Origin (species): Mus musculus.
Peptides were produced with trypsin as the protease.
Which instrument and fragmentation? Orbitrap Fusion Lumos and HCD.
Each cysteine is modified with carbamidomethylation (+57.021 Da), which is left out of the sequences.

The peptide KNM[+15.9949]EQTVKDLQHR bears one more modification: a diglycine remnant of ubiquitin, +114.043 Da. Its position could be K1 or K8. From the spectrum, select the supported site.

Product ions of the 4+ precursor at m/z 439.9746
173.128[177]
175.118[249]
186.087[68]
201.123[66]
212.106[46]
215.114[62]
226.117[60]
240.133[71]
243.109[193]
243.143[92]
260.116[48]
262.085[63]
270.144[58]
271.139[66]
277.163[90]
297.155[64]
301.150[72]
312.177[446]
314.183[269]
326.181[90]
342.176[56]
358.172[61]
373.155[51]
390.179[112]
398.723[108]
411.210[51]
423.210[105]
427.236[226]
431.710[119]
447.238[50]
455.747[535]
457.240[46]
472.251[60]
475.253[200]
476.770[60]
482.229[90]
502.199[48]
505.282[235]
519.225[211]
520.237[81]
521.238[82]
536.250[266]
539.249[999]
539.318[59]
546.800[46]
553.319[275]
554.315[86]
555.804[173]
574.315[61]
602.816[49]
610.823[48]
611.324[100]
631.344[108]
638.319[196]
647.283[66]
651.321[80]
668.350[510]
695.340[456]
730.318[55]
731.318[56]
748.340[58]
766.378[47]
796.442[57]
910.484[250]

Checked against y6(2+) at 455.747, y7(2+) at 505.282 and y6 at 910.484: K8 fits, no fit for K1. The location is K8: KNM[+15.9949]EQTVK[+114.0429]DLQHR.

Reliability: 0.99
Fragment assignments: 175.118 y1 | 312.177 y2 | 553.319 y4 | 277.163 y4(2+) | 668.350 y5 | 910.484 y6 | 455.747 y6(2+) | 505.282 y7(2+) | 555.804 y8(2+) | 243.143 b2 | 390.179 b3 | 519.225 b4 | 260.116 b4(2+) | 647.283 b5 | 748.340 b6 | 423.210 y3-NH3 | 212.106 y3-NH3(2+) | 651.321 y5-NH3 | 447.238 y6-NH3(2+) | 546.800 y8-H2O(2+) | 610.823 y9-H2O(2+) | 611.324 y9-NH3(2+) | 226.117 b2-NH3 | 326.181 b3-CH4SO | 373.155 b3-NH3 | 502.199 b4-NH3 | 730.318 b6-H2O | 173.128 int(TV-CO) | 201.123 int(TV) | 262.085 int(NM[+15.9949]) | 358.172 int(K[+114.0429]D) | 457.240 int(VK[+114.0429]D)
Likely also present: GGAGVGSM[+15.9949]TK/2 at m/z 440.71, with 186.087 b3 | 243.109 b4 | 342.176 b5 | 482.229 y4 | 539.249 y5 | 638.319 y6 | 695.340 y7 | 766.378 y8